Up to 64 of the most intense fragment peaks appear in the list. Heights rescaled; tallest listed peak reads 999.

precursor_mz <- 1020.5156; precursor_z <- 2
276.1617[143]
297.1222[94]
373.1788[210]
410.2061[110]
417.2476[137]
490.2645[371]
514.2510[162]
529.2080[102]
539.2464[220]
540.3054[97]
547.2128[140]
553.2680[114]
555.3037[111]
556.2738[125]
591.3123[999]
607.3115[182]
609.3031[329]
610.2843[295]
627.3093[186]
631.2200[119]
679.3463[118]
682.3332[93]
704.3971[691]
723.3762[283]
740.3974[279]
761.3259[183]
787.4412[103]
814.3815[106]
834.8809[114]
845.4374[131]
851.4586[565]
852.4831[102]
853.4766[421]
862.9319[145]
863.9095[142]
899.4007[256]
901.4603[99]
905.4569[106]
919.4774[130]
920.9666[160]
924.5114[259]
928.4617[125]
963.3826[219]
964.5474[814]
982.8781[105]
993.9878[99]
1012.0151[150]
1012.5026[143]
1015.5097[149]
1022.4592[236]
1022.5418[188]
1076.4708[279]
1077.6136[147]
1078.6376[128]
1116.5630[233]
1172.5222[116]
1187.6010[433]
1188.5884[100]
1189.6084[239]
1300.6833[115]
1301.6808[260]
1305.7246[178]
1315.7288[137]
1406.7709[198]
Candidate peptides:
1. DSIGC(pam)STNNILFLTDVTR	99%
PTMs: propionamide on C5; Chemical formula: C86H142N24O31S; Calculated monoisotopic mass: 2038.9994 Da; Error: +8.5 ppm; Explained intensity: 40%; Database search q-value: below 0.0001; From protein: Enolase-phosphatase E1 (ENOPH1, Q9UHY7); Neutral mass: 2039.017 Da; Order not shown by the fragments: D1-S2, D15-V16, T17-R18
Peak labels: y2 at 276.1617, b4 at 373.1788, y4 at 490.2645, b5-H2O at 529.2080, b5 at 547.2128, y5 at 591.3123, y6 at 704.3971, y7 at 851.4586, y15 2+ at 862.9319, y16 2+ at 919.4774, b9 at 963.3826, y8 at 964.5474, b10 at 1076.4708, y9 at 1077.6136, b11-NH3 at 1172.5222, y11 at 1305.7246, y12 at 1406.7709

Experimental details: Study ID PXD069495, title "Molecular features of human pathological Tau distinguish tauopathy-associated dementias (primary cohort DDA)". The sample was obtained from Homo sapiens. Sample details: material: cerebral cortex; clinical group: Alzheimer disease; extract: sarkosyl-insoluble fraction. Digestion: trypsin. Acquisition instrument: timsTOF Pro.